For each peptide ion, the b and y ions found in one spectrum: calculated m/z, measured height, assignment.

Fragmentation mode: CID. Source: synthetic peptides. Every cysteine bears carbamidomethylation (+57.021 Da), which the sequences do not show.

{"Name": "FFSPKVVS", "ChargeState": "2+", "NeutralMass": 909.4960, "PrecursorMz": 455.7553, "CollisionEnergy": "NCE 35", "peak_list": [[205.118, 1, "y2"], [295.144, 58, "b2"], [308.687, 3, "y6 2+"], [382.176, 14, "b3"], [403.234, 14, "b7 2+"], [432.282, 4, "y4"], [529.334, 20, "y5"], [616.366, 100, "y6"], [706.392, 5, "b6"], [763.435, 3, "y7"], [805.461, 21, "b7"]]}

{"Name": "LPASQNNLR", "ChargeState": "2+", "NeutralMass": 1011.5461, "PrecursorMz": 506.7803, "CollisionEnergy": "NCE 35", "peak_list": [[175.119, 1, "y1"], [211.144, 4, "b2"], [282.181, 3, "b3"], [288.203, 1, "y2"], [322.677, 1, "y5 2+"], [366.193, 1, "y6 2+"], [369.213, 1, "b4"], [402.246, 3, "y3"], [450.238, 100, "y8 2+"], [497.272, 15, "b5"], [516.289, 6, "y4"], [644.347, 5, "y5"], [731.379, 13, "y6"], [802.417, 18, "y7"], [899.469, 3, "y8"]]}

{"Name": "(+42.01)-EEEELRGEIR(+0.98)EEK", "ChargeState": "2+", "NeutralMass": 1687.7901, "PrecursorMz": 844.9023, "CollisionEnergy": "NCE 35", "peak_list": [[276.155, 9, "y2"], [402.709, 3, "y6 2+"], [405.198, 70, "y3"], [430.146, 3, "b3"], [431.219, 6, "y7 2+"], [443.201, 5, "b7 2+"], [559.188, 7, "b4"], [562.283, 14, "y4"], [564.264, 4, "b9 2+"], [565.812, 17, "y9 2+"], [642.807, 4, "b10 2+"], [672.272, 4, "b5"], [675.367, 12, "y5"], [694.854, 9, "y11 2+"], [759.376, 55, "y12 2+"], [771.850, 7, "b12 2+"], [828.373, 100, "b6"], [861.431, 9, "y7"], [885.395, 4, "b7"], [1014.437, 38, "b8"], [1017.532, 10, "y8"], [1127.521, 33, "b9"], [1130.616, 9, "y9"], [1284.607, 8, "b10"], [1388.702, 1, "y11"], [1413.649, 19, "b11"], [1542.692, 13, "b12"]]}

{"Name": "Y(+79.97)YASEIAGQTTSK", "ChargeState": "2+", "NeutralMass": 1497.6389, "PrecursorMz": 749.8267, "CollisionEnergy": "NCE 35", "peak_list": [[234.145, 2, "y2"], [335.193, 4, "y3"], [407.100, 40, "b2"], [436.240, 15, "y4"], [478.137, 28, "b3"], [546.780, 5, "y11 2+"], [564.299, 6, "y5"], [565.169, 10, "b4"], [621.320, 61, "y6"], [692.357, 100, "y7"], [694.212, 28, "b5"], [805.441, 56, "y8"], [807.296, 33, "b6"], [878.333, 23, "b7"], [934.484, 20, "y9"], [935.355, 7, "b8"], [1021.516, 31, "y10"], [1063.413, 12, "b9"], [1092.553, 57, "y11"], [1164.461, 3, "b10"], [1265.509, 2, "b11"], [1352.541, 2, "b12"]]}

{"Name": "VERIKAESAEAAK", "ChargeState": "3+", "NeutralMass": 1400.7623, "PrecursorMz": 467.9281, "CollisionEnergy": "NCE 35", "peak_list": [[147.113, 16, "y1"], [218.150, 7, "y2"], [229.118, 9, "b2"], [245.137, 7, "y5 2+"], [289.187, 37, "y3"], [313.703, 14, "b5 2+"], [349.221, 53, "b6 2+"], [353.174, 5, "y7 2+"], [385.219, 35, "b3"], [388.693, 7, "y8 2+"], [413.743, 30, "b7 2+"], [418.230, 21, "y4"], [452.740, 32, "y9 2+"], [457.259, 19, "b8 2+"], [489.267, 25, "y5"], [492.777, 21, "b9 2+"], [498.303, 26, "b4"], [509.282, 9, "y10 2+"], [557.299, 47, "b10 2+"], [576.299, 100, "y6"], [587.333, 30, "y11 2+"], [592.817, 54, "b11 2+"], [626.398, 74, "b5"], [628.336, 82, "b12 2+"], [651.854, 30, "y12 2+"], [697.436, 18, "b6"], [705.341, 35, "y7"], [776.378, 32, "y8"], [826.478, 11, "b7"], [913.510, 4, "b8"], [984.547, 4, "b9"]]}

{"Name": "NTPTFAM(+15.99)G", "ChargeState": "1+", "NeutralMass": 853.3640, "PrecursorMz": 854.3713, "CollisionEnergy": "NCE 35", "peak_list": [[441.180, 4, "y4"], [561.267, 3, "b5"], [632.304, 5, "b6"], [639.281, 100, "y6"], [740.328, 5, "y7"], [779.339, 8, "b7"]]}

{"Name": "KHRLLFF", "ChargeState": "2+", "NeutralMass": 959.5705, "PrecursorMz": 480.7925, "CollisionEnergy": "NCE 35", "peak_list": [[166.086, 6, "y1"], [266.161, 1, "b2"], [313.155, 17, "y2"], [324.719, 3, "b5 2+"], [398.253, 42, "b6 2+"], [416.745, 100, "y6 2+"], [422.262, 4, "b3"], [535.346, 2, "b4"], [648.430, 17, "b5"], [695.424, 14, "y5"], [795.499, 5, "b6"], [832.483, 76, "y6"]]}